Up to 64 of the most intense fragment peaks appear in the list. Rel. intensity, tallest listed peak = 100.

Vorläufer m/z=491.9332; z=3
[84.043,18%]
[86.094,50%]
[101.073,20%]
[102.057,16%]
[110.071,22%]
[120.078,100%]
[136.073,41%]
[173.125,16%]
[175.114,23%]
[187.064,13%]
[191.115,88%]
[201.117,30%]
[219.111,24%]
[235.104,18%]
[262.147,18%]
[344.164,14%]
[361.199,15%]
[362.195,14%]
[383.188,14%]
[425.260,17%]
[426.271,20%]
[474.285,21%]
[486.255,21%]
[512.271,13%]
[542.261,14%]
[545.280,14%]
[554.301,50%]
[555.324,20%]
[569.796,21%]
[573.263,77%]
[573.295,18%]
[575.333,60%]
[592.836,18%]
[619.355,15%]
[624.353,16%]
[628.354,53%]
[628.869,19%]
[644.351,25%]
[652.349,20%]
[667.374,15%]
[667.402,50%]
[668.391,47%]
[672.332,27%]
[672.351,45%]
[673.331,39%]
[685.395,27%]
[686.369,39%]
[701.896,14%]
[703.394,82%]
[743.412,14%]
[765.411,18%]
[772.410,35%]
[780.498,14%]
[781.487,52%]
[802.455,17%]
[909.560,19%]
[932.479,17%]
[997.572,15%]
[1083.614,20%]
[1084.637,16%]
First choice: ADRTEVVQTLWR
Assignment confidence: 0.99
Next best: -
Formula: C64H104N20O20
Precursor mass error: +2.8 ppm
Matched intensity: 28%
Backbone bonds with an ion: 7 of 11
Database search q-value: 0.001
Taxon: Homo sapiens
Precursor neutral mass: 1472.778 Da
Labelled peaks: imm(E-H2O) at 84.043, imm(L/I) at 86.094, imm(E) at 102.057, y2 at 361.199, y3 at 474.285, p-NH3(3+) at 486.255, b5 at 573.263, y4 at 575.333, y10(2+) at 644.351, b6 at 672.332, y5-NH3 at 686.369, y5 at 703.394, y6 at 802.455

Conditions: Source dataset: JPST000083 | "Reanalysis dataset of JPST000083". Sample source (organism): Homo sapiens. Sample details: strain: 414C2 induced pluripotent stem cell line; material: cells. Enzyme: trypsin. MS/MS acquired on TripleTOF 5600.